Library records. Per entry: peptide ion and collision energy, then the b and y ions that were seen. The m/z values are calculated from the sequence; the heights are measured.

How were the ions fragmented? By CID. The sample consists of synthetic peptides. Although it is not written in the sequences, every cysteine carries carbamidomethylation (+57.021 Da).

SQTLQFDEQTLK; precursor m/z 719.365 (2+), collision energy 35
(216.0979, 14) [b(2)]  (260.1969, 3) [y(2)]  (317.1456, 16) [b(3)]  (361.2445, 10) [y(3)]  (367.1900, 1) [y(6)^2]
(430.2296, 12) [b(4)]  (489.3031, 12) [y(4)]  (504.7535, 3) [y(8)^2]  (558.2882, 19) [b(5)]  (561.2955, 1) [y(9)^2]
(611.8193, 21) [y(10)^2]  (618.3457, 16) [y(5)]  (675.8486, 2) [y(11)^2]  (705.3566, 14) [b(6)]  (733.3727, 42) [y(6)]
(820.3835, 9) [b(7)]  (880.4411, 100) [y(7)]  (949.4261, 6) [b(8)]  (1008.4996, 96) [y(8)]  (1077.4847, 9) [b(9)]
(1121.5837, 38) [y(9)]  (1178.5323, 6) [b(10)]  (1222.6313, 62) [y(10)]  (1291.6165, 14) [b(11)]

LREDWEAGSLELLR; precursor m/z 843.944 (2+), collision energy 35
(270.1924, 4) [b(2)]  (288.2030, 2) [y(2)]  (394.2372, 1) [y(7)^2]  (399.2350, 4) [b(3)]  (401.2871, 12) [y(3)]
(450.7141, 1) [b(7)^2]  (479.2249, 1) [b(8)^2]  (494.2771, 1) [y(9)^2]  (514.2620, 64) [b(4)]  (530.3297, 2) [y(4)]
(579.2829, 1) [b(10)^2]  (587.3168, 1) [y(10)^2]  (643.4138, 6) [y(5)]  (643.8042, 6) [b(11)^2]  (644.8303, 3) [y(11)^2]
(700.3413, 6) [b(5)]  (700.3463, 6) [b(12)^2]  (709.3515, 2) [y(12)^2]  (730.4457, 5) [y(6)]  (756.8883, 5) [b(13)^2]
(787.4021, 18) [y(13)^2]  (787.4672, 18) [y(7)]  (829.3839, 26) [b(6)]  (858.5043, 40) [y(8)]  (900.4210, 5) [b(7)]
(957.4424, 4) [b(8)]  (987.5469, 13) [y(9)]  (1044.4745, 3) [b(9)]  (1157.5586, 5) [b(10)]  (1173.6262, 100) [y(10)]
(1286.6012, 26) [b(11)]  (1288.6532, 7) [y(11)]  (1399.6852, 12) [b(12)]  (1417.6958, 11) [y(12)]  (1512.7693, 13) [b(13)]

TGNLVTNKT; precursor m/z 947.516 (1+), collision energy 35
(273.1194, 5) [b(3)]  (362.2034, 10) [y(3)]  (386.2034, 29) [b(4)]  (463.2511, 97) [y(4)]  (485.2718, 58) [b(5)]
(562.3195, 28) [y(5)]  (586.3195, 44) [b(6)]  (675.4036, 19) [y(6)]  (700.3624, 39) [b(7)]  (789.4465, 13) [y(7)]
(828.4574, 100) [b(8)]  (846.4680, 23) [y(8)]

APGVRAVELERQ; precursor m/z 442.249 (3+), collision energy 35
(147.0764, 1) [y(1)]  (169.0972, 6) [b(2)]  (226.1186, 1) [b(3)]  (241.1477, 1) [b(5)^2]  (273.1557, 3) [y(4)^2]
(276.6663, 2) [b(6)^2]  (303.1775, 2) [y(2)]  (325.1870, 1) [b(4)]  (326.2005, 11) [b(7)^2]  (337.6770, 1) [y(5)^2]
(387.2112, 1) [y(6)^2]  (390.7218, 11) [b(8)^2]  (432.2201, 6) [y(3)]  (481.2881, 1) [b(5)]  (500.7803, 3) [y(8)^2]
(511.7851, 1) [b(10)^2]  (545.3042, 9) [y(4)]  (550.3146, 3) [y(9)^2]  (552.3253, 1) [b(6)]  (578.8253, 100) [y(10)^2]
(589.8356, 3) [b(11)^2]  (627.3517, 16) [y(11)^2]  (651.3937, 2) [b(7)]  (674.3468, 8) [y(5)]  (773.4152, 1) [y(6)]
(780.4363, 2) [b(8)]  (844.4523, 1) [y(7)]  (893.5203, 1) [b(9)]

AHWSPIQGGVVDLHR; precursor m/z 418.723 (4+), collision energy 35
(142.4255, 1) [y(3)^3]  (175.1190, 11) [y(1)]  (198.0949, 1) [b(3)^2]  (209.1033, 1) [b(2)]  (213.1346, 6) [y(3)^2]
(265.8206, 1) [y(7)^3]  (270.6481, 3) [y(4)^2]  (290.1373, 23) [b(5)^2]  (312.1779, 3) [y(2)]  (320.1823, 5) [y(5)^2]
(327.5139, 33) [y(9)^3]  (346.6794, 45) [b(6)^2]  (365.2086, 3) [y(10)^3]  (369.7165, 2) [y(6)^2]  (395.1826, 6) [b(3)]
(397.5595, 11) [y(11)^3]  (398.2272, 12) [y(7)^2]  (410.7086, 64) [b(7)^2]  (425.2619, 3) [y(3)]  (426.7379, 77) [y(8)^2]
(439.2194, 6) [b(8)^2]  (482.2146, 62) [b(4)]  (488.5966, 6) [y(13)^3]  (490.7672, 100) [y(9)^2]  (517.2643, 3) [b(10)^2]
(534.2830, 6) [y(14)^3]  (540.2889, 6) [y(4)]  (547.3093, 3) [y(10)^2]  (566.7985, 1) [b(11)^2]  (579.2674, 26) [b(5)]
(624.3120, 2) [b(12)^2]  (639.3517, 4) [y(12)^2]  (639.3573, 4) [y(5)]  (692.3515, 10) [b(6)]  (732.3913, 1) [y(13)^2]
(738.4257, 2) [y(6)]  (795.4471, 1) [y(7)]  (800.9208, 1) [y(14)^2]  (820.4100, 1) [b(7)]  (934.4530, 1) [b(9)]

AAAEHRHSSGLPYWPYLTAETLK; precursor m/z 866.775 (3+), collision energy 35
(260.1969, 1) [y(2)]  (281.1658, 1) [y(5)^2]  (343.1612, 1) [b(4)]  (361.2445, 1) [y(3)]  (387.1937, 1) [b(7)^2]
(388.2316, 1) [y(7)^2]  (430.7097, 2) [b(8)^2]  (474.2257, 2) [b(9)^2]  (480.2201, 2) [b(5)]  (490.2871, 1) [y(4)]
(502.7365, 12) [b(10)^2]  (518.2897, 3) [y(9)^2]  (559.2785, 34) [b(11)^2]  (561.3243, 3) [y(5)]  (607.8049, 10) [b(12)^2]
(611.3293, 8) [y(10)^2]  (636.3212, 4) [b(6)]  (662.3719, 7) [y(6)]  (689.3365, 39) [b(13)^2]  (741.3874, 17) [y(12)^2]
(773.3801, 11) [b(7)]  (775.4560, 13) [y(7)]  (782.3762, 83) [b(14)^2]  (826.4401, 2) [y(14)^2]  (830.9026, 8) [b(15)^2]
(860.4122, 1) [b(8)]  (912.4343, 5) [b(16)^2]  (913.4722, 2) [y(16)^2]  (938.5193, 6) [y(8)]  (947.4442, 1) [b(9)]
(968.9763, 7) [b(17)^2]  (982.0016, 4) [y(17)^2]  (1004.4656, 3) [b(10)]  (1019.5001, 3) [b(18)^2]  (1035.5721, 100) [y(9)]
(1055.0187, 1) [b(19)^2]  (1060.0522, 4) [y(18)^2]  (1117.5497, 41) [b(11)]  (1119.5399, 10) [b(20)^2]  (1128.5817, 7) [y(19)^2]
(1170.0638, 2) [b(21)^2]  (1214.6025, 1) [b(12)]  (1221.6514, 19) [y(10)]  (1226.6058, 5) [b(22)^2]  (1228.6215, 3) [y(21)^2]
(1264.1400, 1) [y(22)^2]  (1377.6658, 4) [b(13)]  (1384.7147, 4) [y(11)]  (1481.7675, 23) [y(12)]  (1563.7451, 3) [b(14)]
(1594.8516, 1) [y(13)]  (1651.8730, 1) [y(14)]  (1660.7979, 1) [b(15)]  (1738.9050, 1) [y(15)]  (1825.9371, 1) [y(16)]
(1962.9960, 1) [y(17)]

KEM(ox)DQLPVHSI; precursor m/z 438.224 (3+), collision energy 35
(132.1019, 8) [y(1)]  (203.0938, 2) [b(3)^2]  (219.1339, 3) [y(2)]  (228.1343, 10) [y(4)^2]  (258.1448, 2) [b(2)]
(276.6606, 38) [y(5)^2]  (324.6365, 11) [b(5)^2]  (333.2027, 6) [y(6)^2]  (356.1928, 4) [y(3)]  (381.1786, 90) [b(6)^2]
(397.2320, 4) [y(7)^2]  (405.1802, 9) [b(3)]  (429.7049, 57) [b(7)^2]  (455.2613, 2) [y(4)]  (479.2391, 4) [b(8)^2]
(520.2072, 4) [b(4)]  (528.2631, 2) [y(9)^2]  (552.3140, 100) [y(5)]  (591.2846, 31) [b(10)^2]  (648.2657, 48) [b(5)]
(665.3981, 4) [y(6)]  (761.3498, 15) [b(6)]  (957.4710, 1) [b(8)]  (1094.5299, 1) [b(9)]

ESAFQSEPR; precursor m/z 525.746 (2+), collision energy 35
(175.1190, 3) [y(1)]  (217.0819, 2) [b(2)]  (272.1717, 85) [y(2)]  (288.1190, 3) [b(3)]  (308.6561, 1) [y(5)^2]
(382.1903, 12) [y(6)^2]  (401.2143, 23) [y(3)]  (417.7089, 11) [y(7)^2]  (435.1874, 4) [b(4)]  (461.2249, 2) [y(8)^2]
(488.2463, 100) [y(4)]  (563.2460, 6) [b(5)]  (616.3049, 57) [y(5)]  (650.2780, 2) [b(6)]  (763.3734, 14) [y(6)]
(779.3206, 11) [b(7)]  (834.4105, 10) [y(7)]  (876.3734, 1) [b(8)]  (921.4424, 1) [y(8)]

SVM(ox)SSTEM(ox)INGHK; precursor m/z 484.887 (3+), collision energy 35
(147.1128, 1) [y(1)]  (171.1002, 1) [y(3)^2]  (187.1077, 6) [b(2)]  (284.1717, 1) [y(2)]  (284.6637, 1) [y(5)^2]
(334.1431, 2) [b(3)]  (341.1932, 1) [y(3)]  (358.1814, 1) [y(6)^2]  (421.1751, 1) [b(4)]  (422.7027, 7) [y(7)^2]
(455.2361, 1) [y(4)]  (473.2266, 4) [y(8)^2]  (508.2072, 1) [b(5)]  (516.7426, 4) [y(9)^2]  (560.2586, 18) [y(10)^2]
(568.3202, 1) [y(5)]  (633.7763, 100) [y(11)^2]  (653.7737, 1) [b(12)^2]  (683.3105, 1) [y(12)^2]  (715.3556, 1) [y(6)]
(738.2974, 1) [b(7)]  (844.3982, 1) [y(7)]  (885.3328, 1) [b(8)]  (945.4459, 1) [y(8)]  (998.4169, 1) [b(9)]
(1032.4779, 1) [y(9)]